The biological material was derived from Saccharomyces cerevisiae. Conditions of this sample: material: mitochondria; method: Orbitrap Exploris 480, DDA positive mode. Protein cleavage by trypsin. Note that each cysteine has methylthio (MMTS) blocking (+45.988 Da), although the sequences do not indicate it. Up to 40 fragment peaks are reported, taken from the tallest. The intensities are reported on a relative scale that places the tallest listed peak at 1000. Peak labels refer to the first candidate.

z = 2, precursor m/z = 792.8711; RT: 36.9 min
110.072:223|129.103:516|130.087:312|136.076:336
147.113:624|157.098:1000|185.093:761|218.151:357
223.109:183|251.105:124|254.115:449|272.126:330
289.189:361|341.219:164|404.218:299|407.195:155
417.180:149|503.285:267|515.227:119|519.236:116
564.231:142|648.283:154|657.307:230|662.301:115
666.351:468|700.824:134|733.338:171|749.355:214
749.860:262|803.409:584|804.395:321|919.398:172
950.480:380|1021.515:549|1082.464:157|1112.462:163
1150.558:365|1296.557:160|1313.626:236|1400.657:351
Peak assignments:
m/z 147.11: y1+ +K
m/z 218.15: y2+ +A
m/z 289.19: y3+ +A
m/z 404.22: y4+ +D
m/z 503.29: y5+ +V
m/z 666.35: y6+ +Y
m/z 803.41: y7+ +H
m/z 950.48: y8+ +F
m/z 1021.52: y9+ +A
m/z 1150.56: y10+ +E
m/z 1313.63: y11+ +Y
m/z 1400.66: y12+ +S
m/z 700.82: y12++
m/z 749.36: y13++ +P
m/z 185.09: b2+ +SP
m/z 272.13: b3+ +S
m/z 564.23: b5+ +YE
m/z 919.40: b8+ +AFH
m/z 1082.46: b9+ +Y
m/z 1296.56: b11+ +VD
m/z 129.10: y1-H2O+
m/z 130.09: y1-NH3+
m/z 254.12: b3-H2O+
m/z 417.18: b4-H2O+
m/z 157.10: a2+
m/z 223.11: internal-SY-CO
m/z 251.11: internal-SY
m/z 515.23: internal-HYVD
m/z 519.24: internal-AFHY
m/z 110.07: immonium H
m/z 136.08: immonium Y
m/z 749.86: y13++ isotope
Plausible peptides:
#1 SPSYEAFHYVDAAK, 99%
Modifications: none; Elemental formula: C73H101N17O23; Error: +1.3 ppm; Backbone bonds with an ion: 13 of 13; Protein's organism: Saccharomyces cerevisiae; Termini: one end was not made by the enzyme; Order not fixed by the main ion series: none